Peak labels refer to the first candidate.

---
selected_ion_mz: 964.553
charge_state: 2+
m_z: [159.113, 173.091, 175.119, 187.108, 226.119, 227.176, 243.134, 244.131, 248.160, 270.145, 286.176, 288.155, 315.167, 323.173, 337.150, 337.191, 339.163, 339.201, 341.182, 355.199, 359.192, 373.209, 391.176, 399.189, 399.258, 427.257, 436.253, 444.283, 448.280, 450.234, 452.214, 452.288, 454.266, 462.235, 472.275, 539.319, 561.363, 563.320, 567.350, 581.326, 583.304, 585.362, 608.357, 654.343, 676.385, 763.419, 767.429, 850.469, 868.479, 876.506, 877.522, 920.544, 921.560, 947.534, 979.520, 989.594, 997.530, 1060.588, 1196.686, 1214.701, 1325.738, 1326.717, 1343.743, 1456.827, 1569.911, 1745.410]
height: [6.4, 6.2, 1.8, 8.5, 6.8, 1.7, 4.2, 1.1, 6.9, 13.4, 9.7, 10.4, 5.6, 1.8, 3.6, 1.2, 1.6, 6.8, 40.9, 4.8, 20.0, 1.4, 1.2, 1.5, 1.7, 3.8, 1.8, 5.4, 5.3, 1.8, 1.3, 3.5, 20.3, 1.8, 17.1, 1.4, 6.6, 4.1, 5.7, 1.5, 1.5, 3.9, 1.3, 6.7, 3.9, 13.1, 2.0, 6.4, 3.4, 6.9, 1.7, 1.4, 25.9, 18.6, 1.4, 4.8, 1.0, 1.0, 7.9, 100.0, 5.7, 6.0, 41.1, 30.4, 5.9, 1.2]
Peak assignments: {"1214.701": "y(11)", "1343.743": "y(12)", "341.182": "b(4)-H2O", "1456.827": "y(13)", "454.266": "b(5)-H2O", "359.192": "b(4)", "472.275": "b(5)", "270.145": "b(3)-H2O", "763.419": "y(7)", "288.155": "b(3)", "286.176": "int(TAL)", "187.108": "b(2)", "1196.686": "y(11)-H2O", "248.160": "y(2)", "876.506": "y(8)", "339.201": "int(PQL)", "226.119": "int(PQ)", "654.343": "int(PQLLSD)", "561.363": "y(5)", "159.113": "a(2)", "173.091": "int(TA)", "1326.717": "y(12)-NH3", "1569.911": "y(14)", "567.350": "b(6)-H2O", "1325.738": "y(12)-H2O", "444.283": "a(5)", "448.280": "y(4)", "989.594": "y(9)", "243.134": "int(IE)", "585.362": "b(6)", "676.385": "y(6)", "427.257": "int(ALIE)", "452.288": "int(PQLL)", "227.176": "int(LI)", "399.258": "int(TALI)", "539.319": "int(PQLLS)"}
Top hit: SVTALIEPQLLSDLTVTK, 0.99
Mods: none
Chemical formula: C86H150N20O29
Intensity explained: 81%
Organism: Trichoplusia ni

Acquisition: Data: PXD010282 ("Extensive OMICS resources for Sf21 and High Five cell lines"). The study's record names Spodoptera frugiperda and Trichoplusia ni. Conditions of this sample: strain: High Five; material: cells; extract: tryptic peptides, high pH reversed-phase prefractionated; method: MaxQuant Andromeda peak list, HCD FTMS. Cleaved with trypsin. Charge deconvolution was applied to those fragments whose charge was readable.